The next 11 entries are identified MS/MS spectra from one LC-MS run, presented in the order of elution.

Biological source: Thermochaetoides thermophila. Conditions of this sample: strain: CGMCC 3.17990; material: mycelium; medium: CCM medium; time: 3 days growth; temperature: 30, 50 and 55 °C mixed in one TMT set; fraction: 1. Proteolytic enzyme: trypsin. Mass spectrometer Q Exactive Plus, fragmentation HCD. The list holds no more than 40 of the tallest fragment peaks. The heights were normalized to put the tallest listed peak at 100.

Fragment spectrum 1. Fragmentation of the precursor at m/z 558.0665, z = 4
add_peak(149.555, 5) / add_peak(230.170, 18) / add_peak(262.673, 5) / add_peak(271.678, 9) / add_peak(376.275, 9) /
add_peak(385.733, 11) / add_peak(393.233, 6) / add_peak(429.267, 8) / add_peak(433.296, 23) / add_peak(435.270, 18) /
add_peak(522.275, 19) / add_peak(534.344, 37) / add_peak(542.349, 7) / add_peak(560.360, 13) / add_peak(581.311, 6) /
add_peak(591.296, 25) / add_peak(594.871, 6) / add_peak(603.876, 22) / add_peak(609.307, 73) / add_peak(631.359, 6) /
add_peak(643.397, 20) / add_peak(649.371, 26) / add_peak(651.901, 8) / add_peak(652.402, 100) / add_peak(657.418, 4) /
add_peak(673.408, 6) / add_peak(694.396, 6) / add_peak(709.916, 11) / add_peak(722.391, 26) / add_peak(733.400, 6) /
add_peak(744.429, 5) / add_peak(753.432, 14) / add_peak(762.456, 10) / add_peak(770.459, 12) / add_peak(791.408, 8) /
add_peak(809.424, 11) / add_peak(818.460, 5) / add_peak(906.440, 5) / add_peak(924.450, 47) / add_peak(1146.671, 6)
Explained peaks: {"376.275": "y1", "433.296": "y2", "534.344": "y3", "649.371": "y4", "762.456": "y5", "560.360": "y6++", "603.876": "y7++", "652.402": "y8++", "435.270": "y8+++", "709.916": "y9++", "753.432": "y10++", "393.233": "b1", "522.275": "b2", "609.307": "b3", "722.391": "b4", "809.424": "b5", "924.450": "b6", "733.400": "b9++", "631.359": "y4-H2O", "594.871": "y7-H2O++", "643.397": "y8-H2O++", "744.429": "y10-H2O++", "591.296": "b3-H2O", "791.408": "b5-H2O", "906.440": "b6-H2O", "581.311": "a3", "694.396": "a4", "542.349": "int PSK(tmt)", "673.408": "int SK(tmt)LD", "770.459": "int PSK(tmt)LD", "230.170": "intact tag"}
Possible peptides: {"(tmt)-YESLSDPSK(tmt)LDTGK(tmt) with an M+2 precursor": "very high, 99%"}
PTMs: a TMT 6/10/11-plex tag on the N-terminus, a TMT 6/10/11-plex tag on K9 and a TMT 6/10/11-plex tag on K14 | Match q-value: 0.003 | Protein match: Heat shock protein hsp90-like protein (CTHT_0068330, G0SH15) | Protein positions: 48-61

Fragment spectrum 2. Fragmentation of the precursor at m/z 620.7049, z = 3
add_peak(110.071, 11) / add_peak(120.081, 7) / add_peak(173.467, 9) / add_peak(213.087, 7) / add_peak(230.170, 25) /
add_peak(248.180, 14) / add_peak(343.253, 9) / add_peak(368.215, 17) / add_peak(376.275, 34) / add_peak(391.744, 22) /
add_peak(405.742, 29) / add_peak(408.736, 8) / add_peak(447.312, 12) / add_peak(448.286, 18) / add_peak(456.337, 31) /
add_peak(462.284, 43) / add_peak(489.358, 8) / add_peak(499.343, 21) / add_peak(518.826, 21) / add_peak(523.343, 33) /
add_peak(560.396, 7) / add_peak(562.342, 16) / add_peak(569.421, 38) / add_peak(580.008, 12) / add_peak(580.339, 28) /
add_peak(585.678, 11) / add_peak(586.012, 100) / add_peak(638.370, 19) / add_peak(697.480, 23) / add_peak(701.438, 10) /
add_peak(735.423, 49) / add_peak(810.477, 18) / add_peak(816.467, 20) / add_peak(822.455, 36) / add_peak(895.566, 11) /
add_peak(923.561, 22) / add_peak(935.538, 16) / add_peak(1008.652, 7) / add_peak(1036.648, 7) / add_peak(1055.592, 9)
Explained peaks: {"376.275": "y1", "523.343": "y2", "638.370": "y3", "735.423": "y4", "368.215": "y4++", "822.455": "y5", "935.538": "y6", "810.477": "b6", "405.742": "b6++", "923.561": "b7", "462.284": "b7++", "1036.648": "b8", "518.826": "b8++", "562.342": "b9++", "895.566": "a7", "1008.652": "a8", "213.087": "int PD", "120.081": "immonium F", "230.170": "intact tag"}
Possible peptides: {"(tmt)-RPAANAIISPDFK(tmt) with an M+2 precursor": "very high, 99%"}
PTMs: a TMT 6/10/11-plex tag on the N-terminus and a TMT 6/10/11-plex tag on K13 | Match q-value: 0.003 | Protein match: Vesicular-fusion protein SEC18 (CTHT_0006660, G0RYH0) | Protein positions: 328-340

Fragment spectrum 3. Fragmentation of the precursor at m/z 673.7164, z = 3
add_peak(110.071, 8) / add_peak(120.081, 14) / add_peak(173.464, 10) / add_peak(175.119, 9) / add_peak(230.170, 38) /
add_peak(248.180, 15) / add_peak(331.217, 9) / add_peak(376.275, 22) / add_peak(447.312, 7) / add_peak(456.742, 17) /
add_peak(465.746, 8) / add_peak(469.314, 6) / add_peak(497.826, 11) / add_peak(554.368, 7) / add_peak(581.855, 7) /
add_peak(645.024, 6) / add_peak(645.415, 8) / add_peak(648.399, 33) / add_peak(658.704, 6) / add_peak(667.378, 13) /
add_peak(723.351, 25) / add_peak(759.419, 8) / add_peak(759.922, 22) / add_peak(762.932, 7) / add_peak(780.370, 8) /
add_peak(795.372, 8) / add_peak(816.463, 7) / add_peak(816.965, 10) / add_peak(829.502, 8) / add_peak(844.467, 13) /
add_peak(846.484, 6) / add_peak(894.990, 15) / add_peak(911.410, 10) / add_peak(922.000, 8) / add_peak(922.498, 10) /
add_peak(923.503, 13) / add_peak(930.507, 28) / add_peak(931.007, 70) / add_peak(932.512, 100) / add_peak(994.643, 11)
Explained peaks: {"376.275": "y1", "469.314": "y4++", "994.643": "y5", "497.826": "y5++", "554.368": "y6++", "648.399": "y8++", "762.932": "y10++", "844.467": "y11++", "331.217": "b1", "723.351": "b4", "780.370": "b5", "911.410": "b6", "667.378": "p-H2O+++", "120.081": "immonium F", "230.170": "intact tag"}
Possible peptides: {"(tmt)-TYNN(deam)GMLGGFK(tmt)K(tmt) with an M+1 precursor": "high, 85%", "something unlisted": "very low, 15%"}
PTMs: a TMT 6/10/11-plex tag on the N-terminus, deamidation on N4, a TMT 6/10/11-plex tag on K11 and a TMT 6/10/11-plex tag on K12 | Protein match: Putative mitochondrial phosphate carrier protein (CTHT_0005820, G0RY88) | Protein positions: 49-60

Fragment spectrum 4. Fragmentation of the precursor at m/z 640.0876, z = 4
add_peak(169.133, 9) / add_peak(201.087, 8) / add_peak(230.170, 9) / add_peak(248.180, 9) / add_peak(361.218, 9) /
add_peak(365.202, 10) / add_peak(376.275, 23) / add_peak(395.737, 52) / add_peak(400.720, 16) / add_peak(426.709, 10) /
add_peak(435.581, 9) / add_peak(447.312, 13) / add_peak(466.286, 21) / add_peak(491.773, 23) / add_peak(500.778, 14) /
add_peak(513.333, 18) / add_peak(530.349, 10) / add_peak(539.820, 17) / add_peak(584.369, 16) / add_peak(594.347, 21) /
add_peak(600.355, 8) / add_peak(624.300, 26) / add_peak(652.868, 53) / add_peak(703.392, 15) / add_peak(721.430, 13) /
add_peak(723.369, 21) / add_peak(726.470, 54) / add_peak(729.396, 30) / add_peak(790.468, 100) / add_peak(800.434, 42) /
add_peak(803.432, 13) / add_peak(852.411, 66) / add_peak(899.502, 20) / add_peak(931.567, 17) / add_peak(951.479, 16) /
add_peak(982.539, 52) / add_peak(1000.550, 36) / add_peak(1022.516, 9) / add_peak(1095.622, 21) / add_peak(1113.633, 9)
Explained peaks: {"376.275": "y1", "513.333": "y2", "584.369": "y3", "721.430": "y4", "361.218": "y4++", "931.567": "y6", "466.286": "y6++", "539.820": "y7++", "652.868": "y9++", "435.581": "y9+++", "703.392": "y10++", "803.432": "y12++", "624.300": "b3", "723.369": "b4", "852.411": "b5", "951.479": "b6", "1022.516": "b7", "230.170": "intact tag"}
Possible peptides: {"(tmt)-FSC(cam)VEVAETPEFPIHAHK(tmt) with an M+1 precursor": "very high, 99%"}
PTMs: a TMT 6/10/11-plex tag on the N-terminus, carbamidomethylation on C3 and a TMT 6/10/11-plex tag on K18 | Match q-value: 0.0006 | Protein match: TATA-binding protein-associated factor mot1 (CTHT_0026210, G0S6C0) | Protein positions: 1007-1024

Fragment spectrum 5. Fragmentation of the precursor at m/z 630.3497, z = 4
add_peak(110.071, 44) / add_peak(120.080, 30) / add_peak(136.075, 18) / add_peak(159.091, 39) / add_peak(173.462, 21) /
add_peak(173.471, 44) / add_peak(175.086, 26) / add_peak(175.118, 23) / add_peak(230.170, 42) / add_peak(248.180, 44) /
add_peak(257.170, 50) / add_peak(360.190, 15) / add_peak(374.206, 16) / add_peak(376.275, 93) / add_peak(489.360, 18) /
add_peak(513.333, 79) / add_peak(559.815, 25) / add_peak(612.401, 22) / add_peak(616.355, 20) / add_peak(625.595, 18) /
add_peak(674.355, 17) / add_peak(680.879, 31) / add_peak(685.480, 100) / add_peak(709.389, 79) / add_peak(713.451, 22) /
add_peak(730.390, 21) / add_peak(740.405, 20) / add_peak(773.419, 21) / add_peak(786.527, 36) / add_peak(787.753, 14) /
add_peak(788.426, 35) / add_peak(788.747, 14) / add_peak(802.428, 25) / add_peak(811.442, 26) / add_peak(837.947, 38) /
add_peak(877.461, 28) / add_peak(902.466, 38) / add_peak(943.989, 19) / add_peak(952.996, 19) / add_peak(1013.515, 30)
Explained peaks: {"376.275": "y1", "513.333": "y2", "257.170": "y2++", "612.401": "y3", "713.451": "y4", "559.815": "b5++", "616.355": "b6++", "680.879": "b7++", "709.389": "b8++", "802.428": "b9++", "837.947": "b10++", "902.466": "b11++", "952.996": "b12++", "943.989": "b12-H2O++", "625.595": "p-NH3++++", "110.071": "immonium H", "159.091": "immonium W", "230.170": "intact tag"}
Possible peptides: {"(tmt)-EK(tmt)SWEIEGWAETVHK(tmt) with an M+2 precursor": "very high, 99%"}
PTMs: a TMT 6/10/11-plex tag on the N-terminus, a TMT 6/10/11-plex tag on K2 and a TMT 6/10/11-plex tag on K15 | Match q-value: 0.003 | Protein match: NIPSNAP domain-containing protein (CTHT_0010700, G0S0N9) | Protein positions: 319-333

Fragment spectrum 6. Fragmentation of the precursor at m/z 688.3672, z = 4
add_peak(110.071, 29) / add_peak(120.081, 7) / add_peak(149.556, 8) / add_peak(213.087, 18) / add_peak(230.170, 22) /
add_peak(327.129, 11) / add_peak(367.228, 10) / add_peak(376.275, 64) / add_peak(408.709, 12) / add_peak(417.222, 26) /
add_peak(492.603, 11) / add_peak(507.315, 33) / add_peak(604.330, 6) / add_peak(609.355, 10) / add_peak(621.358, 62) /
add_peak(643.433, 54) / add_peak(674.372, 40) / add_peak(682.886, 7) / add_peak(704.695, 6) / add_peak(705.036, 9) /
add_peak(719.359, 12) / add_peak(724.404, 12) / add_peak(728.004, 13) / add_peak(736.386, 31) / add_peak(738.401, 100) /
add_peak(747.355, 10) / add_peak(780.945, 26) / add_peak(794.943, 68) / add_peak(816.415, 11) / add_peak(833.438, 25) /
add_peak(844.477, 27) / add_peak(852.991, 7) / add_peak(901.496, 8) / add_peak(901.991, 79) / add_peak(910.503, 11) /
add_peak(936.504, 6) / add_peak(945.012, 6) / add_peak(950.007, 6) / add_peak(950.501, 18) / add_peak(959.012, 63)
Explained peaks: {"376.275": "y1", "507.315": "y2", "621.358": "y3", "736.386": "y4", "833.438": "y5", "417.222": "y5++", "367.228": "b1", "609.355": "b3", "674.372": "b9++", "738.401": "b10++", "492.603": "b10+++", "794.943": "b11++", "844.477": "b12++", "901.991": "b13++", "959.012": "b14++", "604.330": "y3-NH3", "719.359": "y4-NH3", "816.415": "y5-NH3", "408.709": "y5-NH3++", "950.007": "b14-H2O++", "950.501": "b14-NH3++", "213.087": "int PD", "327.129": "int DNP", "110.071": "immonium H", "230.170": "intact tag"}
Possible peptides: {"(tmt)-HLELRPGWEQLVDNPDNMK(tmt) with an M+1 precursor": "very high, 99%"}
PTMs: a TMT 6/10/11-plex tag on the N-terminus and a TMT 6/10/11-plex tag on K19 | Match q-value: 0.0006 | Protein match: MEMO1 family protein (CTHT_0048080, G0SAX0) | Protein positions: 227-245

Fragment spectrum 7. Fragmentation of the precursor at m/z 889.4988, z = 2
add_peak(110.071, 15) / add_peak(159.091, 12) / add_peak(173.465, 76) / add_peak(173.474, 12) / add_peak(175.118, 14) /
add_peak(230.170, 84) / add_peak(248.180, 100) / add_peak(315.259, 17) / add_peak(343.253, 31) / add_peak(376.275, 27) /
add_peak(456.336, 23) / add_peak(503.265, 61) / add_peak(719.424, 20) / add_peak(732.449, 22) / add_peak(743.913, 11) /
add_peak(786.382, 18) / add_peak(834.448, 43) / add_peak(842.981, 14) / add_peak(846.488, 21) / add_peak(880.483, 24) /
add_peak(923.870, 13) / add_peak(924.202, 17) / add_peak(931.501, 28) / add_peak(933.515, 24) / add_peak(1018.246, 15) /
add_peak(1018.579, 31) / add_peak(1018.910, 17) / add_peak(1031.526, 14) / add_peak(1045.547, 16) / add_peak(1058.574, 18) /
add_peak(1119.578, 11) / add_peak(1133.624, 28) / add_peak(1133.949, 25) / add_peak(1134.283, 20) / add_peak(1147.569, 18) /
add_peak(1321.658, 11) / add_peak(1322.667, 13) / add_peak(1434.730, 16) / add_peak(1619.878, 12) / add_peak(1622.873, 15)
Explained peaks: {"376.275": "y1", "719.424": "y4", "834.448": "y5", "931.501": "y6", "1045.547": "y7", "1321.658": "y9", "1434.730": "y10", "343.253": "b1", "456.336": "b2", "732.449": "b4", "846.488": "b5", "1058.574": "b7", "315.259": "a1", "880.483": "p-NH3++", "230.170": "intact tag", "1322.667": "y9 iso1"}
Possible peptides: {"(tmt)-ILFENPDQNTK(tmt) with an M+1 precursor": "very high, 99%"}
PTMs: a TMT 6/10/11-plex tag on the N-terminus and a TMT 6/10/11-plex tag on K11 | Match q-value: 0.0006 | Protein match: 26S proteasome regulatory subunit 4 homolog (CTHT_0068820, G0SH60) | Protein positions: 370-380

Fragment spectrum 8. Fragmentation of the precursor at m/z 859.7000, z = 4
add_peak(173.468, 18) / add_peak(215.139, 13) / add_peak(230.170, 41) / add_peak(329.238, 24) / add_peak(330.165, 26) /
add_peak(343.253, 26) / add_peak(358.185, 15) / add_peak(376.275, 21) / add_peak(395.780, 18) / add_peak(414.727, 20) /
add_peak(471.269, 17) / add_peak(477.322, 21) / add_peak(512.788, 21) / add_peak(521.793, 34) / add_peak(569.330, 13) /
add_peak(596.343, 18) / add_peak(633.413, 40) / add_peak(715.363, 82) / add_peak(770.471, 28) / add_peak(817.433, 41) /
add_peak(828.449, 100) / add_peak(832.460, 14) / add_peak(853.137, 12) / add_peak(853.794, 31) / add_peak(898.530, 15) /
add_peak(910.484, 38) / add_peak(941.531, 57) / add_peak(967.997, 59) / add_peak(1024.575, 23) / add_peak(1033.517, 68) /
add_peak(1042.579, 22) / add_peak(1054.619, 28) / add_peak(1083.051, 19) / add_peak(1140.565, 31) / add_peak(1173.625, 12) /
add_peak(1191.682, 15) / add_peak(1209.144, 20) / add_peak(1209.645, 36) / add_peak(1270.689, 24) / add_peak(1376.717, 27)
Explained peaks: {"376.275": "y1", "477.322": "y2", "633.413": "y4", "770.471": "y5", "898.530": "y6", "1054.619": "y8", "1191.682": "y9", "596.343": "y9++", "817.433": "y13++", "910.484": "y15++", "967.997": "y16++", "1033.517": "y17++", "1083.051": "y18++", "1140.565": "y19++", "329.238": "b1", "715.363": "b4", "828.449": "b5", "941.531": "b6", "1042.579": "b7", "1270.689": "b9", "1024.575": "b7-H2O", "215.139": "int LT", "330.165": "int TLD", "230.170": "intact tag"}
Possible peptides: {"(tmt)-VPC(cam)ELLTLDVMDVSGEQQHGVQHGVTK(tmt) with an M+1 precursor": "very high, 99%"}
PTMs: a TMT 6/10/11-plex tag on the N-terminus, carbamidomethylation on C3 and a TMT 6/10/11-plex tag on K27 | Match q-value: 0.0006 | Protein match: Endoplasmic reticulum-Golgi intermediate compartment protein (CTHT_0054620, G0SBS5) | Protein positions: 79-105

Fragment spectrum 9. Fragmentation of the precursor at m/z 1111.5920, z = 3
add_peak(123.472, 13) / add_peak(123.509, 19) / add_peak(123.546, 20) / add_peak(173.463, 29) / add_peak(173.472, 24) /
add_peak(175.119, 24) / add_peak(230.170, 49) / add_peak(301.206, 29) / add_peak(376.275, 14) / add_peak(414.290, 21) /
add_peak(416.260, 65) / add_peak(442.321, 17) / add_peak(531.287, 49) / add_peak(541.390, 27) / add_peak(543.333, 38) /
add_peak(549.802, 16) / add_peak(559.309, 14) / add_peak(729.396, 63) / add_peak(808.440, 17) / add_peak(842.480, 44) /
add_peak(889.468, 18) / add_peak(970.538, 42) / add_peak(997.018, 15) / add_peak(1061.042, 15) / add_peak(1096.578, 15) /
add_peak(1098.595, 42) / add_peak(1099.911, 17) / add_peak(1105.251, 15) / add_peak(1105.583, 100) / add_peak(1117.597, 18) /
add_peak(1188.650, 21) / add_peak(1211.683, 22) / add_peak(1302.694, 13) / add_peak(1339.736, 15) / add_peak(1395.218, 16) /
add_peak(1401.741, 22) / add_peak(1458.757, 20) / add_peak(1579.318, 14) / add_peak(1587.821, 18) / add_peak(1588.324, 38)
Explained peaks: {"175.119": "y1", "416.260": "y3", "531.287": "y4", "559.309": "y7++", "1188.650": "y8", "889.468": "y13++", "997.018": "y15++", "1061.042": "y16++", "1395.218": "y22++", "301.206": "b1", "414.290": "b2", "543.333": "b3", "729.396": "b5", "842.480": "b6", "970.538": "b7", "1098.595": "b8", "1211.683": "b9", "1339.736": "b10", "1458.757": "b22++", "1579.318": "b24++", "1105.251": "p-H2O+++", "1105.583": "p-NH3+++", "230.170": "intact tag"}
Possible peptides: {"(tmt)-ALEGELQQLQTNYGQQLANK(tmt)DDQIR with an M+1 precursor": "very high, 99%"}
PTMs: a TMT 6/10/11-plex tag on the N-terminus and a TMT 6/10/11-plex tag on K20 | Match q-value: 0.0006 | Protein match: Uncharacterized protein (CTHT_0011900, G0S106) | Protein positions: 410-434

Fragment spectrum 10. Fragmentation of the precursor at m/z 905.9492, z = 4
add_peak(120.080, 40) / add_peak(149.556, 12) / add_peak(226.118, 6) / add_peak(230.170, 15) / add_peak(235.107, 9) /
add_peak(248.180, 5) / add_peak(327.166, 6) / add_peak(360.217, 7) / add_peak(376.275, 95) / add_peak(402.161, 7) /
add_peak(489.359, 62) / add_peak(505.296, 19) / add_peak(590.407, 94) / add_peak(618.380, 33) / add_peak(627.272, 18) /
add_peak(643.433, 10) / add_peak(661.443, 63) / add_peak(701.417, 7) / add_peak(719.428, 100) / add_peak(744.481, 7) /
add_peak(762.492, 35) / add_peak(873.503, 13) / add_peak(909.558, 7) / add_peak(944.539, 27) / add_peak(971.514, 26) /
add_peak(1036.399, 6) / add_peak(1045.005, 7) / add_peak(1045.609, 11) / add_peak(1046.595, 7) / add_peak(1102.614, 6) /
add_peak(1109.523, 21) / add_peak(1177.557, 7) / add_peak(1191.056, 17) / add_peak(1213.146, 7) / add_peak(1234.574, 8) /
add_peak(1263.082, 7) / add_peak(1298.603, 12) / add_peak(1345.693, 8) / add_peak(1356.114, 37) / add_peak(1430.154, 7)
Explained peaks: {"376.275": "y1", "489.359": "y2", "590.407": "y3", "661.443": "y4", "762.492": "y5", "909.558": "y6", "505.296": "b2", "618.380": "b3", "719.428": "b4", "873.503": "b6", "944.539": "b7", "1102.614": "b9", "1345.693": "b11", "1045.005": "b17++", "1109.523": "b18++", "1191.056": "b19++", "1234.574": "b20++", "1263.082": "b21++", "1298.603": "b22++", "1356.114": "b23++", "643.433": "y4-H2O", "744.481": "y5-H2O", "701.417": "b4-H2O", "226.118": "int PGA", "327.166": "int TPGA", "402.161": "int TGQD", "120.080": "immonium F", "230.170": "intact tag"}
Possible peptides: {"(tmt)-FQITPGATGQDMAQFEHEYSGADFTATIK(tmt) with an M+1 precursor": "very high, 99%"}
PTMs: a TMT 6/10/11-plex tag on the N-terminus and a TMT 6/10/11-plex tag on K29 | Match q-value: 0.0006 | Protein match: Translocase of outer membrane 40 kDa subunit (CTHT_0028620, G0S7S2) | Protein positions: 134-162

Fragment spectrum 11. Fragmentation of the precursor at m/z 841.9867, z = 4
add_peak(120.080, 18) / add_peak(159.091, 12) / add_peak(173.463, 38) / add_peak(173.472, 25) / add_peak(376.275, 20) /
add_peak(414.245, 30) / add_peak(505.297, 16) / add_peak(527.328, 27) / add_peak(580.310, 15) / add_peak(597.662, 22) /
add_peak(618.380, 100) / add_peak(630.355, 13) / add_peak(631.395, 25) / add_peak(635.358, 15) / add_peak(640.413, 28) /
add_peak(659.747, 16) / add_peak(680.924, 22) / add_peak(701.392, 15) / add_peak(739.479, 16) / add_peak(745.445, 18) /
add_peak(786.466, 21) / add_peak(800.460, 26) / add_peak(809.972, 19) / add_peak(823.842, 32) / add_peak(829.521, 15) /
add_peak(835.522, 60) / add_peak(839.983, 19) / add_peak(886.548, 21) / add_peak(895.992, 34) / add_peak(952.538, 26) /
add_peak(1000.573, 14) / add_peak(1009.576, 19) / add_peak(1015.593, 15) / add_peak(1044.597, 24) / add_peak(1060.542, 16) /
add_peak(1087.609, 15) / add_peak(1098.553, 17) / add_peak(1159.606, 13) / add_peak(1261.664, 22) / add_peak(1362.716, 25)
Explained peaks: {"414.245": "y4", "527.328": "y5", "640.413": "y6", "739.479": "y7", "886.548": "y8", "1015.593": "y9", "631.395": "b8++", "680.924": "b9++", "745.445": "b10++", "809.972": "b11++", "895.992": "b13++", "597.662": "b13+++", "952.538": "b14++", "635.358": "b14+++", "1044.597": "b16++", "1000.573": "b15-NH3++", "120.080": "immonium F"}
Possible peptides: {"(tmt)-K(tmt)AHAAPQVVEEN(deam)GLLAFIEFVLLPAAR with an M+2 precursor": "high, 90%"}
PTMs: a TMT 6/10/11-plex tag on the N-terminus, a TMT 6/10/11-plex tag on K1 and deamidation on N12 | Protein match: Tyrosine--tRNA ligase (CTHT_0045260, G0S9B8) | Protein positions: 247-273